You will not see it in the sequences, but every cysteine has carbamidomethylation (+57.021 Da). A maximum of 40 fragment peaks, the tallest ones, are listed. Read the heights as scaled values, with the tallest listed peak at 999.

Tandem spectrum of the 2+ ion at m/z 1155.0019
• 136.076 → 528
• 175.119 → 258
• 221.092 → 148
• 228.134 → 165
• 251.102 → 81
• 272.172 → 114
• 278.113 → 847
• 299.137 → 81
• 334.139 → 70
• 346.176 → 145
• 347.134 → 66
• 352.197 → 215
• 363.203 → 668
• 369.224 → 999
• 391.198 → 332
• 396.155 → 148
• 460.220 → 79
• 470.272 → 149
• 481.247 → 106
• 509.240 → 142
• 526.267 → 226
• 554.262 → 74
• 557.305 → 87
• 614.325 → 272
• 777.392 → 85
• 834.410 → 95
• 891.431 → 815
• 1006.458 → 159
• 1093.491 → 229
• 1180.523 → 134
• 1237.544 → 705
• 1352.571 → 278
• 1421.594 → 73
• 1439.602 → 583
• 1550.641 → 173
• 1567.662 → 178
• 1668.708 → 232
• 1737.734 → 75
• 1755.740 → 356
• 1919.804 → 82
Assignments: Imm-Y 136.076, y1 175.119, b2 221.092, int. GGL 228.134, int. YS 251.102, y2 272.172, b3 278.113, y3-NH3 352.197, a4 363.203, y3 369.224, b4 391.198, y4 470.272, a5 526.267, b5 554.262, y5 557.305, y6 614.325, y7 777.392, y8 834.410, y9 891.431, y10 1006.458, y11 1093.491, y12 1180.523, y13 1237.544, y14 1352.571, y15-H2O 1421.594, y15 1439.602, y16-NH3 1550.641, y16 1567.662, y17 1668.708, y18-H2O 1737.734, y18 1755.740
Proposed sequence: YGGLYSTQSDGSSDGGYGSTPPR 99%
PTMs: none
Formula: C97H141N27O39
Calculated monoisotopic mass: 2307.9880 Da
Error: +0.5 ppm
Intensity explained: 91%
Bond coverage: 21 of 22

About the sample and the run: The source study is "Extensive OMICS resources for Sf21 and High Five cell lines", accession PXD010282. Organisms in this study: Spodoptera frugiperda and Trichoplusia ni. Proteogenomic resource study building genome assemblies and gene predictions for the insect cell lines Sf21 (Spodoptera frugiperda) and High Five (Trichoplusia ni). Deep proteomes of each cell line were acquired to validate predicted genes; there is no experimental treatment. The sample: strain: Sf21; material: cells; extract: tryptic peptides, high pH reversed-phase prefractionated; method: MaxQuant Andromeda peak list, HCD FTMS. The digesting enzyme was trypsin. Fragments with a clear isotope pattern were recalculated as singly charged ions.